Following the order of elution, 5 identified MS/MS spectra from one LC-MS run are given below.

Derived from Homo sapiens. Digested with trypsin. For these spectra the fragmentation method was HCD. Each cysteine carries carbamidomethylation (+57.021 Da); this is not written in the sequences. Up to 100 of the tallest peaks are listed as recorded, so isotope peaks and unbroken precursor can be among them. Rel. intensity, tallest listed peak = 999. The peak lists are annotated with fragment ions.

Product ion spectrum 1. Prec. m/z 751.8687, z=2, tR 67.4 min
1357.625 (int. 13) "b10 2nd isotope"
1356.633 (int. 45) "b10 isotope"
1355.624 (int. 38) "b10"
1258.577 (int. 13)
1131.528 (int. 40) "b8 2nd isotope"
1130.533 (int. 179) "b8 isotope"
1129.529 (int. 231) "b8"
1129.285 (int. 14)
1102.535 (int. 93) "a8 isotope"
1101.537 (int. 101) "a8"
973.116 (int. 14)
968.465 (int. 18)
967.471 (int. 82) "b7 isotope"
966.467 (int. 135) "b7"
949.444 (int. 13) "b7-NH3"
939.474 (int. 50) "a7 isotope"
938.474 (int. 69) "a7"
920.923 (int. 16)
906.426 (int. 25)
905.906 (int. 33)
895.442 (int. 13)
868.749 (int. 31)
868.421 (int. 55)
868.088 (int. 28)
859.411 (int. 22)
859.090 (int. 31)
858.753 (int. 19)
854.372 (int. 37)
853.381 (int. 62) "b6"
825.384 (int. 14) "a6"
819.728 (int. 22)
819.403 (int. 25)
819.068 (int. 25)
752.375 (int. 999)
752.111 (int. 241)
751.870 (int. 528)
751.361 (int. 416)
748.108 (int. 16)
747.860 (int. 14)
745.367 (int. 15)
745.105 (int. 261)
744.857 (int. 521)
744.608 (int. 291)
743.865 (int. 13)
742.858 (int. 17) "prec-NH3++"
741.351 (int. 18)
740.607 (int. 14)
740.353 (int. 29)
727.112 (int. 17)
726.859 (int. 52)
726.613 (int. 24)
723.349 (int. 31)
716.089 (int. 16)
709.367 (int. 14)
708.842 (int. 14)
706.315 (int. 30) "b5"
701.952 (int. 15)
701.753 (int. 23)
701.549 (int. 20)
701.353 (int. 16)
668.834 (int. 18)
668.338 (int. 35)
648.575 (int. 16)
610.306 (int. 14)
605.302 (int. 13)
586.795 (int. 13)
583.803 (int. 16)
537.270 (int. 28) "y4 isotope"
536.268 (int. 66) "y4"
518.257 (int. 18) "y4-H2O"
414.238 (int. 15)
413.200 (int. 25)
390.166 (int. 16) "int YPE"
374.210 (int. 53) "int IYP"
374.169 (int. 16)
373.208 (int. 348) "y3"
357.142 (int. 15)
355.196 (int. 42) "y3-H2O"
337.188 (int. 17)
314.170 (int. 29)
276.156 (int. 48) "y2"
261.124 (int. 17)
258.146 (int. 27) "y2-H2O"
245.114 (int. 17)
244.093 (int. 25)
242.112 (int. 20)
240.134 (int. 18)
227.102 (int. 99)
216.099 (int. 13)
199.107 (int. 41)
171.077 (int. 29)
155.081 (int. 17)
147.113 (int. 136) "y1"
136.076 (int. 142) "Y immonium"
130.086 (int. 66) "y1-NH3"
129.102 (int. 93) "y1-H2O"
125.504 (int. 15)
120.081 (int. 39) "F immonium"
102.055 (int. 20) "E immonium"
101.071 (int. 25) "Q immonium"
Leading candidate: YERQEFIYPEK picked at isotope +1 (0.99)
Modifications: none; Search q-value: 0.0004; Source protein: Arf-GAP with dual PH domain-containing protein 1 (ADAP1, O75689); Position in protein: 113-123; Species: Homo sapiens; Observed mass: 1501.723 Da (M+1 peak); Stretches of unproven order: Y1-E5

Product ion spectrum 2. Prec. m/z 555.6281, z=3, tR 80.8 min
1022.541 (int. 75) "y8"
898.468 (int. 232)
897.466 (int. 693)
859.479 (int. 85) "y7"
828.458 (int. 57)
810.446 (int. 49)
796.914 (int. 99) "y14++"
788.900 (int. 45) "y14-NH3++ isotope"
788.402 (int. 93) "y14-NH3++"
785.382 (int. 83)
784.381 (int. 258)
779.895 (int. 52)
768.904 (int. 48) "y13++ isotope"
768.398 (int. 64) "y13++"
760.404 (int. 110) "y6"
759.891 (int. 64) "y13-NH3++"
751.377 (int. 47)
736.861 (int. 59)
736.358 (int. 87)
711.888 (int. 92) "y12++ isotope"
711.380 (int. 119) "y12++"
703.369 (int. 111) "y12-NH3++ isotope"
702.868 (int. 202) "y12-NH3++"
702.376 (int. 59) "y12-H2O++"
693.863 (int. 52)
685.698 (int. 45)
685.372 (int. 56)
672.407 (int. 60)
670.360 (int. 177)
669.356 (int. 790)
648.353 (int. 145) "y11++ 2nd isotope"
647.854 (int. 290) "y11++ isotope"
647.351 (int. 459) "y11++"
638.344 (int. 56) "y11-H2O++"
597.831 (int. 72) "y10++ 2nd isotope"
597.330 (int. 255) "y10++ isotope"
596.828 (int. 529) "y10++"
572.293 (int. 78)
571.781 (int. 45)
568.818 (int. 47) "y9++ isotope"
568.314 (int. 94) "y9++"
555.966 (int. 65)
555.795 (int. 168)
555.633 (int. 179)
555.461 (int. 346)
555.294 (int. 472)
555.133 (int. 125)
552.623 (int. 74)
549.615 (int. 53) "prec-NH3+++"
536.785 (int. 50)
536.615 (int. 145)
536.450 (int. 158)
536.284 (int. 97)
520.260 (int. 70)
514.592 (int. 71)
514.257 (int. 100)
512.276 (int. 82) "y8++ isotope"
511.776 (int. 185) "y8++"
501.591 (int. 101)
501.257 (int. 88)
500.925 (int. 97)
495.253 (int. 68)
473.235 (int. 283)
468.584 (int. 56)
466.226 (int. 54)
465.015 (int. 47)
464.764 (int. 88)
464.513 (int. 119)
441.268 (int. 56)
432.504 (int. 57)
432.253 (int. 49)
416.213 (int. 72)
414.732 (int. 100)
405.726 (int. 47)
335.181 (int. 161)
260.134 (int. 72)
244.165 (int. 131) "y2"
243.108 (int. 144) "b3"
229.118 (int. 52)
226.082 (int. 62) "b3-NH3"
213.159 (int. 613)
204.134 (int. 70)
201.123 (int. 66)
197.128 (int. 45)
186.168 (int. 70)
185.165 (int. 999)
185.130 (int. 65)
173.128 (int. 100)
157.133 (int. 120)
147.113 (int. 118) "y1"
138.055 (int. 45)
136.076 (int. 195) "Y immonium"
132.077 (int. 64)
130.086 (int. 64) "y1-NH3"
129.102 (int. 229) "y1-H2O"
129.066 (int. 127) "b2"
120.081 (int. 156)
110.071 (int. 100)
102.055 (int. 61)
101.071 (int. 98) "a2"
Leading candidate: AGNQTGLYVLRCSPK picked at isotope +1 (0.90)
Modifications: only the fixed ones; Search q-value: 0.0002; Source protein: Tyrosine-protein kinase JAK2 (JAK2, O60674); Position in protein: 416-430; Species: Homo sapiens; Observed mass: 1663.862 Da (M+1 peak); Stretches of unproven order: L10-S13

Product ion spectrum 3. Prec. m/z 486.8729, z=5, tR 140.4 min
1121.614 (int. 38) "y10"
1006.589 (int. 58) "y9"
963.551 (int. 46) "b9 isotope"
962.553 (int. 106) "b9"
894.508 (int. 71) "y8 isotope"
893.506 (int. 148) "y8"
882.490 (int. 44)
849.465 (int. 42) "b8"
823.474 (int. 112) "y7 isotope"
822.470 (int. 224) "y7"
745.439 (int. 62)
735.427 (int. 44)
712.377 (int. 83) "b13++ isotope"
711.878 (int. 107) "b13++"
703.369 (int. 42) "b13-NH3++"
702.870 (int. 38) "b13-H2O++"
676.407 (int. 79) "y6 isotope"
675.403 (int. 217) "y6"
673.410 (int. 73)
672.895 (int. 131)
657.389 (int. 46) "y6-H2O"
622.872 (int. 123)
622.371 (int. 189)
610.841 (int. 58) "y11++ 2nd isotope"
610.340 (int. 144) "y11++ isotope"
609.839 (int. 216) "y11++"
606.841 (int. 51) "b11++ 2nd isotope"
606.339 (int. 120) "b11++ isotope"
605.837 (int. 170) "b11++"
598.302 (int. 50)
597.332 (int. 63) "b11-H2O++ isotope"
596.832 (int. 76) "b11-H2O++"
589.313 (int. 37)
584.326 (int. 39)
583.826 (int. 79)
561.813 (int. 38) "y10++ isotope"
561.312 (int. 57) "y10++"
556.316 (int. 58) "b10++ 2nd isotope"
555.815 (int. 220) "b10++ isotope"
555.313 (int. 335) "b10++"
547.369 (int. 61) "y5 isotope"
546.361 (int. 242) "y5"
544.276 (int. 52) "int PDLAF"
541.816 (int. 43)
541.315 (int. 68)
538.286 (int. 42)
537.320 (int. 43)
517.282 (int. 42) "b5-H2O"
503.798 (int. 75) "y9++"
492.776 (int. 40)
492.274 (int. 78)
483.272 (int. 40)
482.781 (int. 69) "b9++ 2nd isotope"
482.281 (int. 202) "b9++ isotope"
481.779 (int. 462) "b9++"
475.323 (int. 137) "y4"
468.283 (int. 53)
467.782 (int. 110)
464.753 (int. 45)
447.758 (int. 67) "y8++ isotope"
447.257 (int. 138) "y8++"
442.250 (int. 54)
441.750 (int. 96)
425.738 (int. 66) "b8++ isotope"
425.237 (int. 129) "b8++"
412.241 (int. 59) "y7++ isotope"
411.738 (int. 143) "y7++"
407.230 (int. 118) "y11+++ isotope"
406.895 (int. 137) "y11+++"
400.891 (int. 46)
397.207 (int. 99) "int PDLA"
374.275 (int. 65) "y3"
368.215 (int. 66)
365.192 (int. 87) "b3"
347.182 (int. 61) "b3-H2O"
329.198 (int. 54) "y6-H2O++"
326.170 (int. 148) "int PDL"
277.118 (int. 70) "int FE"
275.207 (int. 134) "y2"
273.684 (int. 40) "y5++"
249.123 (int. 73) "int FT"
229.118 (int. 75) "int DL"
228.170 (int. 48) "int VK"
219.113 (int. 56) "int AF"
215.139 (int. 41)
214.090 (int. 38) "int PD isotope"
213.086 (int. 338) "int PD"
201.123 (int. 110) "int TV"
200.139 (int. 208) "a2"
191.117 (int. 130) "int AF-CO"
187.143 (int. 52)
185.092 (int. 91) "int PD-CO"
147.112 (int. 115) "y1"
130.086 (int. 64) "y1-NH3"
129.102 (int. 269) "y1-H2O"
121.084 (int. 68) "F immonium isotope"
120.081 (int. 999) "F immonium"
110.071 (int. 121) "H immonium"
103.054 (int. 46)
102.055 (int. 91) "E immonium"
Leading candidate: NIHGIRTGLFTPDLAFEATVKK picked at isotope +2 (0.99)
Modifications: none; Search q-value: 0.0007; Source protein: Isoform 2 of Dynamin-1 (DNM1, Q05193-2); Position in protein: 394-415; Species: Homo sapiens; Observed mass: 2429.328 Da (M+2 peak); Stretches of unproven order: N1-H3, G4-G8

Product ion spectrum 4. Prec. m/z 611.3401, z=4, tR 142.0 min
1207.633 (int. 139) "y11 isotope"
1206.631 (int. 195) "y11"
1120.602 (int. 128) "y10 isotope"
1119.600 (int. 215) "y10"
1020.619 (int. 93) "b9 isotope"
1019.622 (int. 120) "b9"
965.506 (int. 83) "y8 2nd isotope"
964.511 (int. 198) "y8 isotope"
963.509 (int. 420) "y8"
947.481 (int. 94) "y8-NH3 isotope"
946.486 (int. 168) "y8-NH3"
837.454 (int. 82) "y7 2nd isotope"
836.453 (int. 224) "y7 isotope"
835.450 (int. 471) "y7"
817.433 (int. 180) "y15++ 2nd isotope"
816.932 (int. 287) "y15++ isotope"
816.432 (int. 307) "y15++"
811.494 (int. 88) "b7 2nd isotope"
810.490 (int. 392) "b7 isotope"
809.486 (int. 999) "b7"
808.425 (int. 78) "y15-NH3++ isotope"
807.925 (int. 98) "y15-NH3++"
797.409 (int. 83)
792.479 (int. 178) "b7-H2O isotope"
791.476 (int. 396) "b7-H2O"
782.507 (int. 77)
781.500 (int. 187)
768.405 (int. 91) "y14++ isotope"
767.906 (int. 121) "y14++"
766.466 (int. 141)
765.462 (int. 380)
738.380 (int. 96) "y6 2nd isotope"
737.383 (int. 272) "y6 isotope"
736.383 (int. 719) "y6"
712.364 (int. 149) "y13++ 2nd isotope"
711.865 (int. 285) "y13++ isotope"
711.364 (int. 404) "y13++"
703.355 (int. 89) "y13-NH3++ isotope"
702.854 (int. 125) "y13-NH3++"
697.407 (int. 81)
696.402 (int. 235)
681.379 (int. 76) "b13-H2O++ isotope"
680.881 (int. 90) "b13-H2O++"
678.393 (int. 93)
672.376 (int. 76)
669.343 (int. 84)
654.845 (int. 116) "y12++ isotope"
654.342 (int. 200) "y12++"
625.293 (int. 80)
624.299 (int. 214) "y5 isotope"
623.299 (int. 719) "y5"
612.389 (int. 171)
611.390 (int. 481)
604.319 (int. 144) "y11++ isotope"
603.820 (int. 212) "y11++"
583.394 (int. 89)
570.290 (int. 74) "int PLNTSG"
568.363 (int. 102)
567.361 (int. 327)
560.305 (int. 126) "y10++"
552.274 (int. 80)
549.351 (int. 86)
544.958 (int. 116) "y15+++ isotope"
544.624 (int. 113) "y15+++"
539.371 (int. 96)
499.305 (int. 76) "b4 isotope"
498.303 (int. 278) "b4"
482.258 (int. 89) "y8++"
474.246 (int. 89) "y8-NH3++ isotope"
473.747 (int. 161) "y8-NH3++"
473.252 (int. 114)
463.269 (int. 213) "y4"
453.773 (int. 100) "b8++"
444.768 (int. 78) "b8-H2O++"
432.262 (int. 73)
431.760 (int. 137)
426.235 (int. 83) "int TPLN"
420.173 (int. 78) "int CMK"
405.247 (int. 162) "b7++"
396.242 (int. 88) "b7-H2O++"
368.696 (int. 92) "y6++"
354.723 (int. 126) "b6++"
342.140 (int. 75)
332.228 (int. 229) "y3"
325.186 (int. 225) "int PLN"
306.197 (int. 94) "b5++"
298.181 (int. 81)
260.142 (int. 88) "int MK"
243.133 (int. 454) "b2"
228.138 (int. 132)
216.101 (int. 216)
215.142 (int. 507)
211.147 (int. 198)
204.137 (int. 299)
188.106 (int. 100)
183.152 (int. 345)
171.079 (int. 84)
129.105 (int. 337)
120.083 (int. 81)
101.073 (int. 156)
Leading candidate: IEVRIPTPLNTSGVQVICMKGK picked at isotope +2 (0.99)
Modifications: only the fixed ones; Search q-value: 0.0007; Source protein: AP-2 complex subunit mu (AP2M1, Q96CW1); Position in protein: 320-341; Species: Homo sapiens; Observed mass: 2441.331 Da (M+2 peak); Stretches of unproven order: I1-E2, V3-R4, G13-V14, K20-K22

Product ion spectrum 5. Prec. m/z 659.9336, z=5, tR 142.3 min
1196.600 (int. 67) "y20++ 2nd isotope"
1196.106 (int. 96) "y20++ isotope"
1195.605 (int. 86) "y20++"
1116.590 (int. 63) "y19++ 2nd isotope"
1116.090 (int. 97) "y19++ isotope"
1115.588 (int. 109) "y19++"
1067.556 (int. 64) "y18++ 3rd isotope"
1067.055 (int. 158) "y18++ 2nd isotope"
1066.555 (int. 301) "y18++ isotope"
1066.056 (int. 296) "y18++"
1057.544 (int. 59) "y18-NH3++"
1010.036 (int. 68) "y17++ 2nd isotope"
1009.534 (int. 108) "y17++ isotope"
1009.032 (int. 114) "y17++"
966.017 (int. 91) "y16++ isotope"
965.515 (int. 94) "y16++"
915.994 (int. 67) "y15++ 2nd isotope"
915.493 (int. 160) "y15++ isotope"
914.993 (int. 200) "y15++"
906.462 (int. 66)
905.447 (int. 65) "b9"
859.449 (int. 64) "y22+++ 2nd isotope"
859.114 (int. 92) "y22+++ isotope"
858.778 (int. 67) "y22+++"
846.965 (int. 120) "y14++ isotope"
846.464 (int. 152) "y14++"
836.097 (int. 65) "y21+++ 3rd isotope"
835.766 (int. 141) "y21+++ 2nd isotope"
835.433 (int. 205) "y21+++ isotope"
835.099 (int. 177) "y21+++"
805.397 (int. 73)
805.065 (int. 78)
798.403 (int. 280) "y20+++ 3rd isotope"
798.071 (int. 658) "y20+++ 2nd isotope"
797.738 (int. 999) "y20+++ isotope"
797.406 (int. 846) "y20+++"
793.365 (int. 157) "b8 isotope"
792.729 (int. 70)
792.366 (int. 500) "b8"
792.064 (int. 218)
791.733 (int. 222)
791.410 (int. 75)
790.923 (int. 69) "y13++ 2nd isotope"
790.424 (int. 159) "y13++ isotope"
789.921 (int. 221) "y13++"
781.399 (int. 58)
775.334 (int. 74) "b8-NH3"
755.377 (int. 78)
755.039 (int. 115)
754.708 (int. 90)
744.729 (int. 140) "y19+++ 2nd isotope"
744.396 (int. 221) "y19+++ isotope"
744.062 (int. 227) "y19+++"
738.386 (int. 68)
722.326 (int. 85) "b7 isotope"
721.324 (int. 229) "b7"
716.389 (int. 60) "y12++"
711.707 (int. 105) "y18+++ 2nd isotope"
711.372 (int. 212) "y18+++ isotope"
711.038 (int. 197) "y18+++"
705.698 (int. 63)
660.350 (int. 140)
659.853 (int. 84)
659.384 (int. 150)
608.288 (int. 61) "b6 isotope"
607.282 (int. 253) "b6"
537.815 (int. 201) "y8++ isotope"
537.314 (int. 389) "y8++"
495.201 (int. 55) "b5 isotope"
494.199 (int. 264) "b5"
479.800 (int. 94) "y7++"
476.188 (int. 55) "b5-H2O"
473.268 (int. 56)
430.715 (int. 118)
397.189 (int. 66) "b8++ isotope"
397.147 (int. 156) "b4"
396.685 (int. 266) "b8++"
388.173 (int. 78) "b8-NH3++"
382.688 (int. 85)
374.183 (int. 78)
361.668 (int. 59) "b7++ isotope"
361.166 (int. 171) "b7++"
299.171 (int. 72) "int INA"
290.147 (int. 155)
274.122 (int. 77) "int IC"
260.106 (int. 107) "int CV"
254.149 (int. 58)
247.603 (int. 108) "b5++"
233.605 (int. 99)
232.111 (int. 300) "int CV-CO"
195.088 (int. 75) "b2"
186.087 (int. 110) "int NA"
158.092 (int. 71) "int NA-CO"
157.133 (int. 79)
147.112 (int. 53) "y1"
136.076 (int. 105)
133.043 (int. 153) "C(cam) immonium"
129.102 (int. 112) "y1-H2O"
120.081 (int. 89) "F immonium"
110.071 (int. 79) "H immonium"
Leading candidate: GHDSPINAICVNSTHIFTAADDRTVRIWK picked at isotope +1 (0.99)
Modifications: only the fixed ones; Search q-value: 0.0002; Source protein: Kinesin-like protein KIF21A (KIF21A, Q7Z4S6); Position in protein: 1624-1652; Species: Homo sapiens; Observed mass: 3294.632 Da (M+1 peak); Stretches of unproven order: G1-H2, D3-S4, T18-D21, R23-W28